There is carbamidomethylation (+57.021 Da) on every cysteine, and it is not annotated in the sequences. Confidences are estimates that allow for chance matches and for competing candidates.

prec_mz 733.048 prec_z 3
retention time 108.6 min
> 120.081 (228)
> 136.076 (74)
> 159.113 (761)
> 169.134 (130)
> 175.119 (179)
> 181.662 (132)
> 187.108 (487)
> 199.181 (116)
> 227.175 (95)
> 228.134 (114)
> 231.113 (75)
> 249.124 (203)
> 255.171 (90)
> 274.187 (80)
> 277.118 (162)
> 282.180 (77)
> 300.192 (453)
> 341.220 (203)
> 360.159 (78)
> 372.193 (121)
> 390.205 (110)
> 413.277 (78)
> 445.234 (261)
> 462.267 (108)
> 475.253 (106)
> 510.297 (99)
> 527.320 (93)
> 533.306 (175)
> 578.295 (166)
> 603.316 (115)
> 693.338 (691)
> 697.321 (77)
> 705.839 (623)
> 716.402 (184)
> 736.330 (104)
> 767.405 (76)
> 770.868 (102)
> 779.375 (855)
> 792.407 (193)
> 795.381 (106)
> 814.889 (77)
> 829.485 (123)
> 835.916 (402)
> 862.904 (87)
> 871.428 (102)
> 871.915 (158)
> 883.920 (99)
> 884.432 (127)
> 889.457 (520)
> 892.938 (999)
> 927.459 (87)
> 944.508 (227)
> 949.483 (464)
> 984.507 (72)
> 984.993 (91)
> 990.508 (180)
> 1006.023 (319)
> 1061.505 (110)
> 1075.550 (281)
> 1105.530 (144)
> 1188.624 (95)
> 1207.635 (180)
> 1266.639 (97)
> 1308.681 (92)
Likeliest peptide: SVLLNIFPSVDTPVCATSVR with a sodium ion in place of a proton (+21.982 Da) (unlocalised)
Confidence: 0.90
Protein match: Thiol peroxidase (tpx, P9WG35); Location: 46-65; Species: Mycobacterium tuberculosis
Fragment matches:
120.081 → Imm-F
159.113 → a_2+
175.119 → y_1+
187.108 → b_2+
199.181 → internal-LL-CO
227.175 → internal-LL
228.134 → internal-LN
274.187 → y_2+
282.180 → b_3-H2O+
300.192 → b_3+
341.220 → internal-LLN
413.277 → b_4+
445.234 → y_8++
462.267 → y_4+
510.297 → b_5-NH3+
527.320 → b_5+
533.306 → y_5+
693.338 → y_6+
697.321 → y_13-NH3++
705.839 → y_13++
779.375 → y_14++
792.407 → y_7+
835.916 → y_15++
884.432 → y_16-NH3++
889.457 → y_8+
892.938 → y_16++
949.483 → y_17++
990.508 → y_9+
1006.023 → y_18++
1207.635 → b_11+
1308.681 → b_12+

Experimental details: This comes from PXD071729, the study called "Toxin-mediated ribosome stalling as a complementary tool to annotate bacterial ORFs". Species sampled: Mycobacterium tuberculosis H37Rv. Cleaved with trypsin. The mass spectrometer used for acquisition was Orbitrap Eclipse.